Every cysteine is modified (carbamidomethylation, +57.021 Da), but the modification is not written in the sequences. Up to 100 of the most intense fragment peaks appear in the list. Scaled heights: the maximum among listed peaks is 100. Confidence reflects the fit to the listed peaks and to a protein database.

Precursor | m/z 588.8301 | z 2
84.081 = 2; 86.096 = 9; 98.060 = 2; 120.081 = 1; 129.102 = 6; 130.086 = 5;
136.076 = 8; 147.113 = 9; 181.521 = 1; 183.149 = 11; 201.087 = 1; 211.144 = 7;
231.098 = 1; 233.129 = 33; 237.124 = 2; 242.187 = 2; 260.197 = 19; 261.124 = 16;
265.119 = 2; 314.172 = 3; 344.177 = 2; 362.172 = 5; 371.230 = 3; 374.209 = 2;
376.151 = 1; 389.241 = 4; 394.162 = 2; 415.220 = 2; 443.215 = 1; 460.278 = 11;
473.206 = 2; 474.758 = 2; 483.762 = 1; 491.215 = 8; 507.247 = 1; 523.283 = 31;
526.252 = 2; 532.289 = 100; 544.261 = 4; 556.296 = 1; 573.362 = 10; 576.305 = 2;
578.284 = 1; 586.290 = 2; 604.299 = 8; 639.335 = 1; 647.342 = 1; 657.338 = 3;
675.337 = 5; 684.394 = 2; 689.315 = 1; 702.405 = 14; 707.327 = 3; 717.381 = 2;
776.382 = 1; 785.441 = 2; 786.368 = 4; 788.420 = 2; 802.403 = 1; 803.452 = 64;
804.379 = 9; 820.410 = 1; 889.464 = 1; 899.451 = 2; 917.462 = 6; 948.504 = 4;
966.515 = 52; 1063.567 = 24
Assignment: IPYTEIAELK
Probability correct: 0.99
Also possible: n/a
Chemical formula: C55H89N11O17
Monoisotopic mass: 1175.6438 Da
Cleavages seen: 9 of 9
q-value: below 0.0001
From protein: Inactive ATP-dependent zinc metalloprotease FTSHI 2 (KIW84_058165, A0A9D5APW6)
Location: 123-132
Protein's organism: Pisum sativum
Precursor neutral mass: 1175.646 Da
Assignments: y1 = 147.113, y2 = 260.197, y3 = 389.241, y4 = 460.278, y5 = 573.362, y6 = 702.405, y7 = 803.452, y8 = 966.515, y8²⁺ = 483.762, y9 = 1063.567, y9²⁺ = 532.289, b2 = 211.144, b3 = 374.209, b5 = 604.299, b6 = 717.381, b7 = 788.420, b8 = 917.462, y1-H2O = 129.102, y1-NH3 = 130.086, y2-H2O = 242.187, y3-H2O = 371.230, y6-H2O = 684.394, y7-H2O = 785.441, y8-H2O = 948.504, y8-H2O²⁺ = 474.758, y9-H2O²⁺ = 523.283, b5-H2O = 586.290, b8-H2O = 899.451, a2 = 183.149, a5 = 576.305, a8 = 889.464, int. AE = 201.087, int. TE = 231.098, int. PY-CO = 233.129, int. YT-CO = 237.124, int. PY = 261.124, int. YT = 265.119, int. EIA = 314.172, int. PYT = 362.172, int. YTE-H2O = 376.151, int. YTE = 394.162, int. TEIA = 415.220, int. EIAE = 443.215, int. PYTE = 491.215, int. YTEI = 507.247, int. PYTEIA = 675.337, K-NH3 immonium = 84.081, L/I immonium = 86.096, Y immonium = 136.076

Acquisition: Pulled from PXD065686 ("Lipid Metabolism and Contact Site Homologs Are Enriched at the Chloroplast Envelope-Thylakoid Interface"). The sample was prepared from Lathyrus oleraceus. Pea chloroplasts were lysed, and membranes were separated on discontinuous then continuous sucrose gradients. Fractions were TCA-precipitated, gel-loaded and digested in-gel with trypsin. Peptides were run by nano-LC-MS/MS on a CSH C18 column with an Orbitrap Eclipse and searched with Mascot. Sample details: material: chloroplast membrane fraction; extract: sucrose gradient membrane fraction, in-gel tryptic digest. Proteins were proteolysed with trypsin. The mass spectrometer used for acquisition was Orbitrap Eclipse.